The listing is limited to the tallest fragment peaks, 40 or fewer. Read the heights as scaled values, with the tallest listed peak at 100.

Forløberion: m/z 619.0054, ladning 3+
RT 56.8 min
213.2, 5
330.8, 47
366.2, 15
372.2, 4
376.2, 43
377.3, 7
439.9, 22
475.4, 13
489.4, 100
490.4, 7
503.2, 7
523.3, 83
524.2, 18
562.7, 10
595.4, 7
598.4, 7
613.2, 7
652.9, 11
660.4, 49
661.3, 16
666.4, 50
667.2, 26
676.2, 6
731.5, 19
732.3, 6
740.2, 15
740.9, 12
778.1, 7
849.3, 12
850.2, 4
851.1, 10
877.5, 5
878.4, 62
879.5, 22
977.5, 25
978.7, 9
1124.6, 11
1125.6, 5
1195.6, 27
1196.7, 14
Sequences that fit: {"(+229.16)-AAMYPDVFAHFK(+229.16)": "99%"}
PTMs: a TMT 6/10/11-plex tag on the N-terminus and a TMT 6/10/11-plex tag on K12
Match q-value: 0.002
Protein: Pyruvate carboxylase, mitochondrial (PC, P11498)
Protein positions: 1010-1021
Precursor neutral mass: 1853.994 Da
Residues whose order the peaks leave open: P5-F8
Peak annotations:
213.2, 5 (?)
330.8, 47 (y3 2+)
366.2, 15 (y4 2+)
372.2, 4 (b2)
376.2, 43 (y1)
377.3, 7 (y1 M+1)
439.9, 22 (b6 2+ or y5 2+)
475.4, 13 (a3)
489.4, 100 (b7 2+ or y6 2+)
490.4, 7 (?)
503.2, 7 (b3)
523.3, 83 (y2)
524.2, 18 (y2 M+1)
562.7, 10 (b8 2+)
595.4, 7 (y8 2+)
598.4, 7 (b9 2+)
613.2, 7 (p-H2O 3+)
652.9, 11 (?)
660.4, 49 (y3)
661.3, 16 (y3 M+1)
666.4, 50 (b4)
667.2, 26 (b4 M+1)
676.2, 6 (?)
731.5, 19 (y4)
732.3, 6 (y4 M+1)
740.2, 15 (b11 2+)
740.9, 12 (?)
778.1, 7 (y11 2+)
849.3, 12 (?)
850.2, 4 (?)
851.1, 10 (?)
877.5, 5 (?)
878.4, 62 (y5 or b6)
879.5, 22 (?)
977.5, 25 (b7 or y6)
978.7, 9 (?)
1124.6, 11 (b8)
1125.6, 5 (b8 M+1)
1195.6, 27 (b9)
1196.7, 14 (b9 M+1)

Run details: Sample from Homo sapiens. Experimental condition: material: cells (streptavidin-enriched proximity-labeled proteins); genotype: doxycycline-inducible AT1R-APEX overexpression; extract: biotin-streptavidin enrichment; method: TMT multiplexed labeling, Orbitrap. The protein sample was treated with trypsin for digestion. Which fragmentation method? CID. Fragment m/z values are accurate only to about 0.5.